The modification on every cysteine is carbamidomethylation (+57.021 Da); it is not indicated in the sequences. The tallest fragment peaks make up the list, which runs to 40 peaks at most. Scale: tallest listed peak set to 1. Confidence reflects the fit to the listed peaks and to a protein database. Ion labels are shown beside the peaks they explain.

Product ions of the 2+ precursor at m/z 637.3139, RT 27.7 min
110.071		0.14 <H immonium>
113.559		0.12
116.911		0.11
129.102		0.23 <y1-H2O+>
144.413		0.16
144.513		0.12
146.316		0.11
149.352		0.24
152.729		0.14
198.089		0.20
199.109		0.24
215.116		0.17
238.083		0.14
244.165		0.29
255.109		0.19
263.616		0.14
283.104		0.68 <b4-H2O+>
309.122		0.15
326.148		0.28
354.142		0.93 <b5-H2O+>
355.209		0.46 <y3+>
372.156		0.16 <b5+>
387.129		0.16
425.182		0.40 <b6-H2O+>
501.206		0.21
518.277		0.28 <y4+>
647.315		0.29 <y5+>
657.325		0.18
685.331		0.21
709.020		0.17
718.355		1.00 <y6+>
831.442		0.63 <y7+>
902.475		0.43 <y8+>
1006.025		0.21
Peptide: EGGGAALAEYHAK
Confidence in the match: 99%
Mods: none
Error: +2.7 ppm
Bond coverage: 6 of 12
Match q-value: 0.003
Observed mass: 1272.613 Da
Residues the ladder does not order: E1-A5, H11-K13

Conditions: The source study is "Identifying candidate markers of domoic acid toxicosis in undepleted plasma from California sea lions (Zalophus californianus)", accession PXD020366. Species: Zalophus californianus. Experimental condition: material: plasma, undepleted. The enzyme used for digestion was trypsin. Run on Orbitrap Fusion Lumos.